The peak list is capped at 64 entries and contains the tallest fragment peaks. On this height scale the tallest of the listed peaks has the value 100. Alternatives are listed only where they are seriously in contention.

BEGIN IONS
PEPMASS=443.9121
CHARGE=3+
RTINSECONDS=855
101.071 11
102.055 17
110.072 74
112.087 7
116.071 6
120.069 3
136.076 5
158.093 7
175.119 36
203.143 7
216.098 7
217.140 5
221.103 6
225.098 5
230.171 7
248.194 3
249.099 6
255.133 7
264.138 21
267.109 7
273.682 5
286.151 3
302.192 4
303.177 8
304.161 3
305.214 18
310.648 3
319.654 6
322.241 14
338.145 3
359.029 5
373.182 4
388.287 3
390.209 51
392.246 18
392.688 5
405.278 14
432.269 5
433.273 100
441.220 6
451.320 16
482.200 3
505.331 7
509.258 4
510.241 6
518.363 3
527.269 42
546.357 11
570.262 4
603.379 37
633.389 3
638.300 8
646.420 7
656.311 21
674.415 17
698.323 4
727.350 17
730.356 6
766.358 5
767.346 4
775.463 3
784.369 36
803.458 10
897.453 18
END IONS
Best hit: [TMTpro]-QLGAEHSQR, 99%
Mods: a TMTpro tag on the N-terminus
Precursor error: +1.7 ppm
Intensity explained: 82%
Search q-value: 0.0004
Neutral mass: 1328.714 Da
Marked peaks:
101.071: immonium Q
102.055: immonium E
110.072: immonium H
112.087: immonium R-NH3
158.093: y1-NH3
175.119: y1
216.098: internal SQ
225.098: internal HS
249.099: internal EH-H2O
255.133: y4-H2O²⁺
264.138: y4²⁺
267.109: internal EH
286.151: y2-NH3
303.177: y2
305.214: intact tag
319.654: y5-H2O²⁺
338.145: internal AEH
373.182: y3-NH3
390.209: y3
392.688: y7²⁺
405.278: a1
433.273: b1
482.200: internal EHSQ
509.258: y4-H2O
510.241: y4-NH3
518.363: a2
527.269: y4
546.357: b2
603.379: b3
638.300: y5-H2O
646.420: a4
656.311: y5
674.415: b4
727.350: y6
766.358: y7-H2O
767.346: y7-NH3
775.463: a5
784.369: y7
803.458: b5
897.453: y8

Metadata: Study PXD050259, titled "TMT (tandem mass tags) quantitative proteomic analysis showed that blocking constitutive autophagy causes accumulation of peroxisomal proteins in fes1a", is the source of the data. The biological source of the sample is Arabidopsis thaliana. Sample details: material: seedlings; medium: MS solid medium. Peptides were generated by digestion with trypsin. Instrument and fragmentation method: Q Exactive HF, HCD.